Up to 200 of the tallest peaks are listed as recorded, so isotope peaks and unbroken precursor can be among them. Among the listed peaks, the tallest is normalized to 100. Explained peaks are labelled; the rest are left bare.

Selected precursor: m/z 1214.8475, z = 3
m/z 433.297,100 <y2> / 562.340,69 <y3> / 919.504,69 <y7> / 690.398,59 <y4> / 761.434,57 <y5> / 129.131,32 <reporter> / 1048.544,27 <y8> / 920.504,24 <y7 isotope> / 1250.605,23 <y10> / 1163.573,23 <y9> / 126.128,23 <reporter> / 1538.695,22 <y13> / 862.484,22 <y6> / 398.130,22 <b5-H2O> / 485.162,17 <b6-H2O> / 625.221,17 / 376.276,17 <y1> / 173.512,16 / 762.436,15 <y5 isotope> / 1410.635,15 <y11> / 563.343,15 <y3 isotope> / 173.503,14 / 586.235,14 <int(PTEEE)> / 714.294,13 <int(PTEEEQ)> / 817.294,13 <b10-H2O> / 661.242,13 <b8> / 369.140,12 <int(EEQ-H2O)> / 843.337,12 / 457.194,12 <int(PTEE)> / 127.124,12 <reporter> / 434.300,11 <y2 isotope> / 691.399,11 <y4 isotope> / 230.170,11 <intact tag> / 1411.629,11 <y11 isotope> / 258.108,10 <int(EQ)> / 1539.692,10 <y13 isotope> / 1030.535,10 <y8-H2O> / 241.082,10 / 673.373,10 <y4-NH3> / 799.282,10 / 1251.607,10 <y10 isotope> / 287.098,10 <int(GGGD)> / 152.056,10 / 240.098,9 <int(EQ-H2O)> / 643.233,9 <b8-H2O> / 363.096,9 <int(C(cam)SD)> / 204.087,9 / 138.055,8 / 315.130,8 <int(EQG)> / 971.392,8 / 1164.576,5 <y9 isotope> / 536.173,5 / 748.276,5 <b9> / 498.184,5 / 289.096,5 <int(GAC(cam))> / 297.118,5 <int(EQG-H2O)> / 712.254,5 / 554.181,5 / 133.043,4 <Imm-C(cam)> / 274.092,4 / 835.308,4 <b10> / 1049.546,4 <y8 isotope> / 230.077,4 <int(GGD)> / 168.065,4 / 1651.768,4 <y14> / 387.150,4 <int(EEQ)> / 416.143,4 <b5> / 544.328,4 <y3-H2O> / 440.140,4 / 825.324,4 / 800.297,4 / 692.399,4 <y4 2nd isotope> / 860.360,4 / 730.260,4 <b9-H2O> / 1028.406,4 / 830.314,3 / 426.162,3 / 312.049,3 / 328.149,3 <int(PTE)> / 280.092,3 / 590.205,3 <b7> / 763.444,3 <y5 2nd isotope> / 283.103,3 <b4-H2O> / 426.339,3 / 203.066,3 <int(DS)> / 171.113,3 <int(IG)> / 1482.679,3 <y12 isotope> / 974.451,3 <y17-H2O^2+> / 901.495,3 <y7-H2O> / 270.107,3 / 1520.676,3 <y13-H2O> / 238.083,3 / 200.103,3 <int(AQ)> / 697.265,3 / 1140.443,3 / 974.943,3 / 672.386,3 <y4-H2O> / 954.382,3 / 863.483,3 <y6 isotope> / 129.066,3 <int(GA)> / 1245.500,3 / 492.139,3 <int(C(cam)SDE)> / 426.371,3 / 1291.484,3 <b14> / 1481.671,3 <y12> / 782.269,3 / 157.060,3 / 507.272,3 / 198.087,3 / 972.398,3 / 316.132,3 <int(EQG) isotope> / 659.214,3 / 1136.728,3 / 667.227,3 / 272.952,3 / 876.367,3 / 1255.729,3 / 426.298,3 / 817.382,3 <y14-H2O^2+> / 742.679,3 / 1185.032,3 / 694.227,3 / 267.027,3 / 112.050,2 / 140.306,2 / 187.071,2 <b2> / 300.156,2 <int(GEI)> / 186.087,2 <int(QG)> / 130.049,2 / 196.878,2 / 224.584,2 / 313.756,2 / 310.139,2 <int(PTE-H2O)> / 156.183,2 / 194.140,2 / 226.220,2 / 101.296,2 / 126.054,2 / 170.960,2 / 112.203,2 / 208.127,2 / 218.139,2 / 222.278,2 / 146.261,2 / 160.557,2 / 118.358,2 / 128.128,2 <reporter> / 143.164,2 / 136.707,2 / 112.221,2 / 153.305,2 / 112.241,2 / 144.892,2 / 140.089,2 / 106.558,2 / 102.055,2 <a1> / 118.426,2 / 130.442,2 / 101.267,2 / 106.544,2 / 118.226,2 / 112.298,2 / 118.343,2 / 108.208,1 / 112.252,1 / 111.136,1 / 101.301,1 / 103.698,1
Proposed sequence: EGGGDSSASSPTEEEQEQGEIGAC(cam)SDEGTAQEGK(tmt), probability 99%
Calculated monoisotopic mass: 3641.5234 Da; Precursor error: -0.7 ppm; Cleavages seen: 21 of 33; From protein: MARCKS-related protein (MARCKSL1, P49006); Location: 111-144; Protein's organism: Homo sapiens

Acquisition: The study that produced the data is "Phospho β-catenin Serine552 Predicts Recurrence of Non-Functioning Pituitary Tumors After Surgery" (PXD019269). organism=Homo sapiens. Sample conditions: material: pituitary tumour tissue; clinical group: non-functioning pituitary tumour; extract: TiO2 phosphopeptide enrichment; tmt channels: non-invasive/non-recurrent (126), invasive (127, 129), recurrent (130); fraction: bRPLC fraction 6. The protein sample was treated with trypsin for digestion. Fragmentation by HCD; spectra measured on LTQ Orbitrap.